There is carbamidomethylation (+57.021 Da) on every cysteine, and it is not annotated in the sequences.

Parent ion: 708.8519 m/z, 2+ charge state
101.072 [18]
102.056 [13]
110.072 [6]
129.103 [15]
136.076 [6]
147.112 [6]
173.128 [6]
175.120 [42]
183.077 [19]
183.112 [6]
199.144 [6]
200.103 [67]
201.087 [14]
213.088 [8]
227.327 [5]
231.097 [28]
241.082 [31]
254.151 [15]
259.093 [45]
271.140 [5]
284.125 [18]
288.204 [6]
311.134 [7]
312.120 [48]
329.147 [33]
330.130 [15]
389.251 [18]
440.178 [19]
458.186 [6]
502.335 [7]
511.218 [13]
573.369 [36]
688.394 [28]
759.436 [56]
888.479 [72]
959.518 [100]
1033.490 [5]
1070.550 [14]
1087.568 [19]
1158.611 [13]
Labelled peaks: 175.120 is y1, 288.204 is y2, 389.251 is y3, 502.335 is y4, 573.369 is y5, 688.394 is y6, 759.436 is y7, 888.479 is y8, 959.518 is y9, 1087.568 is y10, 1158.611 is y11, 259.093 is b2, 330.130 is b3, 458.186 is b4, 1070.550 is y10-NH3, 241.082 is b2-H2O, 312.120 is b3-H2O, 440.178 is b4-H2O, 511.218 is b5-H2O, 102.056 is a1, 231.097 is a2, 183.077 is int(EA-H2O), 200.103 is int(AQ), 201.087 is int(EA), 271.140 is int(AQA), 311.134 is int(EAQ-H2O), 329.147 is int(EAQ), 101.072 is immonium Q
Suggested sequence: EEAQAEADALTIR
Estimated confidence: very high
Could also be: -
Modified residues: none
Elemental formula: C58H97N17O24
Calculated mass: 1415.6892 Da
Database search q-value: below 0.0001
Source protein: Band 7 protein (Pden_4673, A1BB40)

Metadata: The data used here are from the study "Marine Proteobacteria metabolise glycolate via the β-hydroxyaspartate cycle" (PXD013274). The sample was obtained from Paracoccus denitrificans PD1222. Sample conditions: strain: PD1222; material: cells; time: mid-exponential phase; extract: SDS lysate, tryptic peptides (SP3). Digest: trypsin. MS used: Q Exactive.